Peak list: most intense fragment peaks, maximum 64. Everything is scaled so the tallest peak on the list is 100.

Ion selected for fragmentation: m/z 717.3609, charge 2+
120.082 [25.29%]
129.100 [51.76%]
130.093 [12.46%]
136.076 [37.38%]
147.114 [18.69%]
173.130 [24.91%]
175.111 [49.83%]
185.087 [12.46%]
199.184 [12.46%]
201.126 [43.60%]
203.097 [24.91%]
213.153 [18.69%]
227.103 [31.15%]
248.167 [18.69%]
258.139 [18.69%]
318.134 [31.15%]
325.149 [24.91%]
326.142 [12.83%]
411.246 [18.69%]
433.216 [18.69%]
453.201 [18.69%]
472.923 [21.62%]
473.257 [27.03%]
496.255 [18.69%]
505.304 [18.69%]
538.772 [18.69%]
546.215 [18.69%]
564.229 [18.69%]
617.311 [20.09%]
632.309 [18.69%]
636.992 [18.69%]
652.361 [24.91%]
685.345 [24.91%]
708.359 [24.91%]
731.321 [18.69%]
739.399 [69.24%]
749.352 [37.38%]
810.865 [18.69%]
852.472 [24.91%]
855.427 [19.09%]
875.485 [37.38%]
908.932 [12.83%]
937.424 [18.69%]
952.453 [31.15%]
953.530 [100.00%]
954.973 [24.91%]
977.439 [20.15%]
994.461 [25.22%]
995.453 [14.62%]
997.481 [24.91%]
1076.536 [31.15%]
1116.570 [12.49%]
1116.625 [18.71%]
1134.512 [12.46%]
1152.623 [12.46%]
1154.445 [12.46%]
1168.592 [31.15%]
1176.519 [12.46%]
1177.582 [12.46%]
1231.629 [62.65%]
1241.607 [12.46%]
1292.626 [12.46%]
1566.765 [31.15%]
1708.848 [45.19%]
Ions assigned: 120.082 [immonium F], 136.076 [immonium Y], 147.114 [y1], 175.111 [a2], 318.134 [b3], 505.304 [y5], 564.229 [b5-H2O], 652.361 [y6], 708.359 [parent-H2O(2+)], 739.399 [y7], 852.472 [y8], 953.530 [y9], 1231.629 [y11]
Leading candidate: TTDYTLSFSGITK [99%]
Modified residues: none
Molecular formula: C64H100N14O23
Monoisotopic mass: 1432.7086 Da
Explained intensity: 31%
Observed mass: 1432.707 Da
Residues the ladder does not order: S9-T12

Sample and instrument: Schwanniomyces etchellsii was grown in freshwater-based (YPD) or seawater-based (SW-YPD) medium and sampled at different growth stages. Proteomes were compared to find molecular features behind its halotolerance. Conditions of this sample: organism: Schwanniomyces etchellsii; strain: CECT 11406; material: yeast cells. The peptides result from digestion with trypsin. Measured on TripleTOF 6600+.